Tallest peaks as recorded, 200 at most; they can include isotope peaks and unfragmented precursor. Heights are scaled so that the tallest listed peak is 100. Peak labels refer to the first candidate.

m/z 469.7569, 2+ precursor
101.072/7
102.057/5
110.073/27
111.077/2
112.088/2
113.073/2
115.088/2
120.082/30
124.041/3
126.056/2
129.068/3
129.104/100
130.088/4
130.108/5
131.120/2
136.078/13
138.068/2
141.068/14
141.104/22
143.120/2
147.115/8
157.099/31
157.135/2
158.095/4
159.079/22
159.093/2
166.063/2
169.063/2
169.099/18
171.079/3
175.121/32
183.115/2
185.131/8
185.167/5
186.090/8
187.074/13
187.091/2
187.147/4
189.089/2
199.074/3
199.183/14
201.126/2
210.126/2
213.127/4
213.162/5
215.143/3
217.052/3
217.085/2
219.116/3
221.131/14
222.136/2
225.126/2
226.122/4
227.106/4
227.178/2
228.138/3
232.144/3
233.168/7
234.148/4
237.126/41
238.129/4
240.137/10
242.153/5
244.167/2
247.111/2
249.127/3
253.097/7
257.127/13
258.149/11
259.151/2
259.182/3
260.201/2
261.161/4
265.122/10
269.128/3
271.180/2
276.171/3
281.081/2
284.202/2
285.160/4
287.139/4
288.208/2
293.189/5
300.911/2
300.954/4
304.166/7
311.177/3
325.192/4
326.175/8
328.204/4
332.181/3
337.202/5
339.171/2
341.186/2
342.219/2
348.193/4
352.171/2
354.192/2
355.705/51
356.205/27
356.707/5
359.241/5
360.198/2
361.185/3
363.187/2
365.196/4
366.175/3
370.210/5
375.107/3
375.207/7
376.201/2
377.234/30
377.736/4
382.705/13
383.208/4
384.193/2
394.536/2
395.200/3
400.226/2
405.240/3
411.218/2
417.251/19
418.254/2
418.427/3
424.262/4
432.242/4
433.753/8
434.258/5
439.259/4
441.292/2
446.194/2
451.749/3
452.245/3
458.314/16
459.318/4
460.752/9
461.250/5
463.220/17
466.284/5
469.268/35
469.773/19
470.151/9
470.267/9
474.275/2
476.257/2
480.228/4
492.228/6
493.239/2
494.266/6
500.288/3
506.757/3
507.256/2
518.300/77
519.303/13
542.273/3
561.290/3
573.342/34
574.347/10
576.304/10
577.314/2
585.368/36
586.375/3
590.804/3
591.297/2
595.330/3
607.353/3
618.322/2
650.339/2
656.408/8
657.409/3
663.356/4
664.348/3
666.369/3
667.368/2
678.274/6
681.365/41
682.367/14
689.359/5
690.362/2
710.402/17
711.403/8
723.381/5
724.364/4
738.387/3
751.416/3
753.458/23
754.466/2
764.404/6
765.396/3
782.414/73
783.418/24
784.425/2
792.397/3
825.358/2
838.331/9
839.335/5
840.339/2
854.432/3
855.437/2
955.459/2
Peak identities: 129.104 a2, 518.300 y4, 782.414 y6, 681.365 y5, 175.121 y1, 157.099 b2, 783.418 y6 M+1, 417.251 y3, 682.367 y5 M+1, 382.705 y6-H2O²⁺, 136.078 immonium Y, 519.303 y4 M+1, 258.149 b3, 240.137 b3-H2O, 460.752 precursor-H2O²⁺, 304.166 y2, 764.404 y6-H2O, 461.250 precursor-H2O²⁺ M+1, 130.108 a2 M+1, 102.057 immonium E, 383.208 y6-H2O²⁺ M+1, 158.095 y1-NH3, 287.139 y2-NH3, 432.242 y7-H2O²⁺, 663.356 y5-H2O, 332.181 y5-H2O²⁺, 500.288 y4-H2O, 259.151 b3 M+1, 418.254 y3 M+1, 400.226 y3-NH3, 341.186 y5²⁺, 784.425 y6 M+2, 112.088 immonium R-NH3
Possible peptides:
* GVTYTIER (99%)
Theoretical neutral mass: 937.4869 Da; Precursor mass error: +13.1 ppm; Matched intensity: 34%; Backbone bonds with an ion: 6 of 7; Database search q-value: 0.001; Neutral mass: 937.499 Da; Order taken from the database: G1-V2

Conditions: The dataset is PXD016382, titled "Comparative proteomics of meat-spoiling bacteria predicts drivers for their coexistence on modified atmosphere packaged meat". Sample details: material: bacterial cells; medium: meat simulation medium; time: exponential growth phase. Enzyme used for proteolysis: trypsin. The fragmentation method was HCD, and the measurements were made on Q Exactive HF-X.